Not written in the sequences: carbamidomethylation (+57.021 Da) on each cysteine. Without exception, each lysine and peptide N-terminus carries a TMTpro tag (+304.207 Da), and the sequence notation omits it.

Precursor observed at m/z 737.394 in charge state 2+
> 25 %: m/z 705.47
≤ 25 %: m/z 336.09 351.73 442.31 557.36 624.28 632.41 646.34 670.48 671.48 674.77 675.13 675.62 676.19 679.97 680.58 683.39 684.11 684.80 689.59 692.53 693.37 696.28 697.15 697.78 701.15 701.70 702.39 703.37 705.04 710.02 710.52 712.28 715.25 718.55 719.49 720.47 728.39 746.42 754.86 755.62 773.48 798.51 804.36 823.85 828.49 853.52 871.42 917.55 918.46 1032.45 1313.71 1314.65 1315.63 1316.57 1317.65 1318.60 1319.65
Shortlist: {"HDIGTPGGM[Oxidation]LR": 0.90}
Elemental formula: C56[13C]7H105N17[15N]2O19S
Monoisotopic mass: 1472.7730 Da
Intensity explained: 13%
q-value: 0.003
Source protein: UTP--glucose-1-phosphate uridylyltransferase (KY5_0696c, A0A291Q2M0)
Protein's organism: Streptomyces formicae
Order not shown by the fragments: G4-T5, P6-R11
Identified fragments: 557.36 = b_2+ | 670.48 = b_3+ | 671.48 = b_3+ M+1 | 728.39 = parent-H2O++ | 828.49 = b_5+ | 917.55 = y_9+ | 918.46 = y_9+ M+1 | 1032.45 = y_10+

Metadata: The sample is from Streptomyces formicae. Protease for the digest: trypsin. MS2 spectra: CID, acquired on Orbitrap Eclipse. MS2 resolution: low (0.5 m/z tolerance).